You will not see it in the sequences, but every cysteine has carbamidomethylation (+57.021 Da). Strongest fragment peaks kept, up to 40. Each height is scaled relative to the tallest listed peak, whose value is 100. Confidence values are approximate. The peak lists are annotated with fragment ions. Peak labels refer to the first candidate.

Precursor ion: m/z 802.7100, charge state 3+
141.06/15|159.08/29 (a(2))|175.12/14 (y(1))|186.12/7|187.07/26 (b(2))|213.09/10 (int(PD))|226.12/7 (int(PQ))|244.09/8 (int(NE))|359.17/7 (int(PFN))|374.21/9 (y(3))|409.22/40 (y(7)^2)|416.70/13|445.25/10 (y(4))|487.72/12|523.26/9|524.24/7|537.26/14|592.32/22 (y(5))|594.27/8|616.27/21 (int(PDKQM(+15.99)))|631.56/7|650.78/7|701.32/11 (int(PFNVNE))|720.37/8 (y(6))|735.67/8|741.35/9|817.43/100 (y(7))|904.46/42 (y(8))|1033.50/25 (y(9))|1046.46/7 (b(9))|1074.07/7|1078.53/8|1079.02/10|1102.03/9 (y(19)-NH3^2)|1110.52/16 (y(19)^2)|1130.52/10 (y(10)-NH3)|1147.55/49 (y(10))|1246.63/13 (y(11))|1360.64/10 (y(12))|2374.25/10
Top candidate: GEPDKQM(+15.99)PFNVNESPQFAAQR
Estimated confidence: 99%
Close rivals: none found
Formula: C103H156N30O35S
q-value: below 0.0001
Species: Caenorhabditis elegans
Measured neutral mass: 2405.108 Da

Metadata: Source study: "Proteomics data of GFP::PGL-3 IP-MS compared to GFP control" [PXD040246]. Source organism: Caenorhabditis elegans. Digestion enzyme: trypsin. Data were collected with HCD fragmentation on Orbitrap Exploris 480.